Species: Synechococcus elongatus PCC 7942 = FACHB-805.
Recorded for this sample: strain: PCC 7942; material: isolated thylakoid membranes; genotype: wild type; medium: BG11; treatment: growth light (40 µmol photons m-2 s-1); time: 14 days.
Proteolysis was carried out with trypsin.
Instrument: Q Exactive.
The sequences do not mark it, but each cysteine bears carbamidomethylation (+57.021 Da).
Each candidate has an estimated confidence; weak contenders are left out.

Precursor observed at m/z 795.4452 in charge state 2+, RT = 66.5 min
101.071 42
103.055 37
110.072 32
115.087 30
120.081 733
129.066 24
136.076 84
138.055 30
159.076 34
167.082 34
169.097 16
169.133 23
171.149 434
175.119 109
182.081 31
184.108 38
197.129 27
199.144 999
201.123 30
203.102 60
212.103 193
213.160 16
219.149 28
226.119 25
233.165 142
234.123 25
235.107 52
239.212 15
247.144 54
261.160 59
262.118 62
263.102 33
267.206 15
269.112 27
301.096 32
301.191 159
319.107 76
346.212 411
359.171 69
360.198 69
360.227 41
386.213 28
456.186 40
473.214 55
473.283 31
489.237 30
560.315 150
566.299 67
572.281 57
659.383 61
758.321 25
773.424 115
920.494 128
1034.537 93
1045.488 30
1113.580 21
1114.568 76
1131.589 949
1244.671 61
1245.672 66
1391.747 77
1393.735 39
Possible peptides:
1) VVFLPNFNVSLGQR (confidence 99%)
PTMs: none
Error: +2.1 ppm
Cleavages seen: 11 of 13
Order taken from the database: G12-Q13
What each peak is: 175.119 [y1] | 360.198 [y3] | 473.283 [y4] | 560.315 [y5] | 659.383 [y6] | 773.424 [y7] | 920.494 [y8] | 1034.537 [y9] | 1131.589 [y10] | 566.299 [y10++] | 1244.671 [y11] | 1391.747 [y12] | 199.144 [b2] | 346.212 [b3] | 1113.580 [y10-H2O] | 1114.568 [y10-NH3] | 171.149 [a2] | 184.108 [int(PN-CO)] | 201.123 [int(SL)] | 212.103 [int(PN)] | 219.149 [int(VF-CO)] | 233.165 [int(FL-CO)] | 234.123 [int(NF-CO)] | 247.144 [int(VF)] | 261.160 [int(FL)] | 262.118 [int(NF)] | 359.171 [int(PNF)] | 360.227 [int(VFL)] | 473.214 [int(PNFN)] | 572.281 [int(PNFNV)] | 101.071 [immonium Q] | 120.081 [immonium F] | 1245.672 [y11 isotope]